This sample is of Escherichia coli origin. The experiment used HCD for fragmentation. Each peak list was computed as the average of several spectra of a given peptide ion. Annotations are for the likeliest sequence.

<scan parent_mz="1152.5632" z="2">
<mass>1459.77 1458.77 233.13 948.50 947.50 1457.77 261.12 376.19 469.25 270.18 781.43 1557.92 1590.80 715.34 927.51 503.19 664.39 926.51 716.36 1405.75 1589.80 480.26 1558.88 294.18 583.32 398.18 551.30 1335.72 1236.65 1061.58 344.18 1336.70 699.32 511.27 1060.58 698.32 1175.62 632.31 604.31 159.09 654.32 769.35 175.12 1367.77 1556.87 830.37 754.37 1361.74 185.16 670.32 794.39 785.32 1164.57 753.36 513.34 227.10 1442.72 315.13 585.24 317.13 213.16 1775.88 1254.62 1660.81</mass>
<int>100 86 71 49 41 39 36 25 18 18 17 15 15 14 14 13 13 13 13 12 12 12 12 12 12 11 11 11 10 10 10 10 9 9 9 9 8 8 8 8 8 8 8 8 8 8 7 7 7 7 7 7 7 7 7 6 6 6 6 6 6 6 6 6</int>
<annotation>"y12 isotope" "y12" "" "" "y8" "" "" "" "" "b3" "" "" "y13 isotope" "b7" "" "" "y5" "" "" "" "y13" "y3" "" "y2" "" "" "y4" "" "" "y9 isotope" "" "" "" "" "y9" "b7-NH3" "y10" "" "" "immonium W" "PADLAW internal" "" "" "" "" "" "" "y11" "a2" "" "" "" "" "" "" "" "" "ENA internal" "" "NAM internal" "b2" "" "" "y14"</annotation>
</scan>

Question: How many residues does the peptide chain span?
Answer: 20 amino acid residues.

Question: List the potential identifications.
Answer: {"VIGMENAMPWN[+0.9840]LPADLAWFK": "99%"}

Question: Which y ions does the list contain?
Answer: y2, y3, y4, y5, y8, y9, y10, y11, y12, y13 and y14.

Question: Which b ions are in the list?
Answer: b2, b3 and b7.

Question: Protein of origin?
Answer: Dihydrofolate reductase (folA, P0ABQ4), residues 13 to 32.